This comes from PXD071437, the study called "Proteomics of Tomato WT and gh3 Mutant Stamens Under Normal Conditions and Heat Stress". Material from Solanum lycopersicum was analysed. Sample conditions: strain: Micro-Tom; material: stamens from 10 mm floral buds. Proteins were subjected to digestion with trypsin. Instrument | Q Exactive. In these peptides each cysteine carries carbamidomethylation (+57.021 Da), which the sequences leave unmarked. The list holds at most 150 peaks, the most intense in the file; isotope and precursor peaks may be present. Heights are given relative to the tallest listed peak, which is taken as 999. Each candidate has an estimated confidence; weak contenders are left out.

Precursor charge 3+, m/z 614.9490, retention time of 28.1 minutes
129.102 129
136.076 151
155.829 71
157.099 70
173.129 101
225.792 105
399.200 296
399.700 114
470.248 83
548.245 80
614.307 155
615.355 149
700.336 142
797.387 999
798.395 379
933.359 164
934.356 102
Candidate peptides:
1. SPKEDCSEIPTEGHTR 0.90
Modifications: only the fixed ones
Elemental formula: C74H119N23O30S
Error: +2.0 ppm
Share of listed intensity explained: 71%
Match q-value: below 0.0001
Taxon: Solanum lycopersicum
Neutral mass: 1841.825 Da
Explained peaks: 157.099 b3(2+) | 399.200 y7(2+) | 399.700 y7(2+)+i | 470.248 y4 | 700.336 y6 | 797.387 y7 | 798.395 y7+i | 933.359 b8 | 934.356 b8+i